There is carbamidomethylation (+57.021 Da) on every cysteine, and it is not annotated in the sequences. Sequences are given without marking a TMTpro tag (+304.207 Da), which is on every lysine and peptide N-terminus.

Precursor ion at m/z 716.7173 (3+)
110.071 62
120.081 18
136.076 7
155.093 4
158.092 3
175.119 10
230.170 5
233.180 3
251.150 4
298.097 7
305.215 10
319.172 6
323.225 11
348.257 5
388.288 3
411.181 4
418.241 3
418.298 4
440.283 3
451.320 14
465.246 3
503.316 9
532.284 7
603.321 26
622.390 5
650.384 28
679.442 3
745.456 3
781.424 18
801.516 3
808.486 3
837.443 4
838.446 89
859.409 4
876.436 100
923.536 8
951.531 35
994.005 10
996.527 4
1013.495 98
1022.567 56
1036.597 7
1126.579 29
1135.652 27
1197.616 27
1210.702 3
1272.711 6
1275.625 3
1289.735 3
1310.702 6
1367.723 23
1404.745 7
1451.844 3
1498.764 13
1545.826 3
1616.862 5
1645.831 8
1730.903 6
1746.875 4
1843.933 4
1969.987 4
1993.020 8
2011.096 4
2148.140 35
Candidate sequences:
  PTFMGLALHCIANVGSR (prob. 99%)
Chemical formula: C88[13C]7H155N25[15N]2O25S2; Calculated monoisotopic mass: 2147.1304 Da; Precursor error: -0.2 ppm; Explained intensity: 85%; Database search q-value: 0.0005; From protein: AP-2 complex subunit alpha-2 (Ap2a2, P18484); Neutral mass: 2147.130 Da; Order not fixed by the main ion series: C10-I11, G15-S16
Fragment matches: 110.071: Imm-H, 120.081: Imm-F, 158.092: y1-17, 175.119: y1, 251.150: LH internal, 298.097: HC internal, 305.215: intact tag, 319.172: y3, 411.181: LHC internal, 418.241: y4, 503.316: b2, 532.284: y5, 603.321: y6, 622.390: a3, 650.384: b3, 781.424: b4, 838.446: b5, 859.409: y8-17, 876.436: y8, 923.536: a6, 951.531: b6, 1013.495: y9, 1022.567: b7, 1126.579: y10, 1135.652: b8, 1197.616: y11, 1272.711: b9, 1310.702: y12, 1367.723: y13, 1498.764: y14, 1545.826: b11, 1616.862: b12, 1645.831: y15, 1730.903: b13, 1746.875: y16, 2148.140: prec

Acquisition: Species sampled: Rattus norvegicus. Sample details: material: hippocampus; time: aged (70 weeks old at start); tmt mix: ethanol gavage and water gavage rats; fraction: 4. Protein cleavage by trypsin. Data were collected on Q Exactive HF.